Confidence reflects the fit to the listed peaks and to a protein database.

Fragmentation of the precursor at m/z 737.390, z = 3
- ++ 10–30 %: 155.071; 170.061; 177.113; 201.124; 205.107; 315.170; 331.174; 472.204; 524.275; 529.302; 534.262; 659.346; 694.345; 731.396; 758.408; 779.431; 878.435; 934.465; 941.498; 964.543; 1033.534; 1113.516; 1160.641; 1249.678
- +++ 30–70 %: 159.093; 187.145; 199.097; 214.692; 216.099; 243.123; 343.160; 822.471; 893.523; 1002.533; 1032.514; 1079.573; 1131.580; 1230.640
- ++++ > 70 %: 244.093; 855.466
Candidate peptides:
1. TLKGETTTEAVDAATAEKVFK, fairly confident
Calculated mass: 2209.1478 Da
Share of listed intensity explained: 28%
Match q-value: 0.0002
Source protein: Immunoglobulin G-binding protein G (spg, P06654)
Location: 237-257
Organism: Streptococcus sp.
Peak assignments: 187.145 -> a2 | 529.302 -> b5 | 731.396 -> b7 | 822.471 -> y7 | 893.523 -> y8 | 934.465 -> y18++ | 964.543 -> y9 | 1032.514 -> b10 | 1079.573 -> y10 | 1131.580 -> b11 | 1160.641 -> y11-H2O | 1249.678 -> y12

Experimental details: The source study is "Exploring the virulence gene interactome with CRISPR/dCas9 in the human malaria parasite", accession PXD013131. The sample derives from Plasmodium falciparum 3D7. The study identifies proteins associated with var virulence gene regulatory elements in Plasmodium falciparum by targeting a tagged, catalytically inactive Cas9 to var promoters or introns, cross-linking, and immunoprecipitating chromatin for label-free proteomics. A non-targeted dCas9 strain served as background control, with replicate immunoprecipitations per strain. The enzyme used for digestion was trypsin. Precursors were fragmented using HCD; instrument: Q Exactive HF-X.